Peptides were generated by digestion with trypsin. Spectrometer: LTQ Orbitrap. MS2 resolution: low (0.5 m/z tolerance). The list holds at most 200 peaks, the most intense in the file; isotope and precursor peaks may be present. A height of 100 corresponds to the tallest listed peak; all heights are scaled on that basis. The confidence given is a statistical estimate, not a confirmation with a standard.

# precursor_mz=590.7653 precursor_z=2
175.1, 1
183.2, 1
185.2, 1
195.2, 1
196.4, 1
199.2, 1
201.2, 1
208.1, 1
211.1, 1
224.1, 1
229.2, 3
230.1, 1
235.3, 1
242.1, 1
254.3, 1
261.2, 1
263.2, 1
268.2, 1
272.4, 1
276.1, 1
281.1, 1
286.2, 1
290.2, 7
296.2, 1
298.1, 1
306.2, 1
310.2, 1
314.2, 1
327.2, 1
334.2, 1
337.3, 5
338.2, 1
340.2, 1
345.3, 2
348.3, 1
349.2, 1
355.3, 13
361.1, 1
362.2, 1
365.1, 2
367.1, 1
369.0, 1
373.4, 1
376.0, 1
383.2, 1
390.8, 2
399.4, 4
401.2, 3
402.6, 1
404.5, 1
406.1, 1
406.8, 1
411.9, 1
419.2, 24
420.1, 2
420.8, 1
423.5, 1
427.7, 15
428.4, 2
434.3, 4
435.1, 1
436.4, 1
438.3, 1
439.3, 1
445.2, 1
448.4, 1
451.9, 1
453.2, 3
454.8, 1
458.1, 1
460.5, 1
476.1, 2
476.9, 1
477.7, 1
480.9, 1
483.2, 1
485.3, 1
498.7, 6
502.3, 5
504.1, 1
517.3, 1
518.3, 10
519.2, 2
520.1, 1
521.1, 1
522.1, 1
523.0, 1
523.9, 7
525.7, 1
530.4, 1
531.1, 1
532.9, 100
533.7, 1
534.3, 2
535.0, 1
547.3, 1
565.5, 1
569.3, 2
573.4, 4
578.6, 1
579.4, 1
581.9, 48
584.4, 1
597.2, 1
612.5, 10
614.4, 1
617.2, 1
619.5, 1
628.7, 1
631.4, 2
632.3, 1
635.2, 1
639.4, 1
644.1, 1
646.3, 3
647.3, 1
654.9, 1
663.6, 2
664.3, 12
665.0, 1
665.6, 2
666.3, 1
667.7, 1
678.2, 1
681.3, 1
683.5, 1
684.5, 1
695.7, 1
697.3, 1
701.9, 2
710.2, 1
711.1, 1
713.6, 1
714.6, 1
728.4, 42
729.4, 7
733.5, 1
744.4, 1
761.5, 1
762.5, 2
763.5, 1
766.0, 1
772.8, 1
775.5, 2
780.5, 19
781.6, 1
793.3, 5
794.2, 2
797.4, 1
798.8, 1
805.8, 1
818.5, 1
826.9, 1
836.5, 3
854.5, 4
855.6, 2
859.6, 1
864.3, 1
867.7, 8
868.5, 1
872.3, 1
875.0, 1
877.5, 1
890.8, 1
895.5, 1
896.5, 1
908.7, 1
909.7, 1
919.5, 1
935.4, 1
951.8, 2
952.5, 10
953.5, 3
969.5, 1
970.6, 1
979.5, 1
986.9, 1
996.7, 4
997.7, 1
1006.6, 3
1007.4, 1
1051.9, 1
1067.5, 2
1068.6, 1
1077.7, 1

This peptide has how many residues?
The peptide has 10 residues.

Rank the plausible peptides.
LDGS(ph)PLVEDR
Confidence in the match: near certain
Other contenders: none in contention

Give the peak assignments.
229.2 b2, 290.2 y2, 355.3 b4-H3PO4, 399.4 y7-H3PO4 2+, 401.2 y3-H2O, 419.2 y3, 420.1 y3 isotope, 427.7 y8-H3PO4 2+, 453.2 b4, 518.3 y4, 519.2 y4 isotope, 581.9 parent-H2O 2+, 631.4 y5, 632.3 y5 isotope, 664.3 b7-H3PO4, 728.4 y6, 729.4 y6 isotope, 793.3 b8-H3PO4, 794.2 b8-H3PO4 isotope, 854.5 y8-H3PO4, 855.6 y8-H3PO4 isotope, 952.5 y8, 953.5 y8 isotope, 1006.6 b9

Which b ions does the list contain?
b2, b4 and b9.

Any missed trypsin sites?
It has none.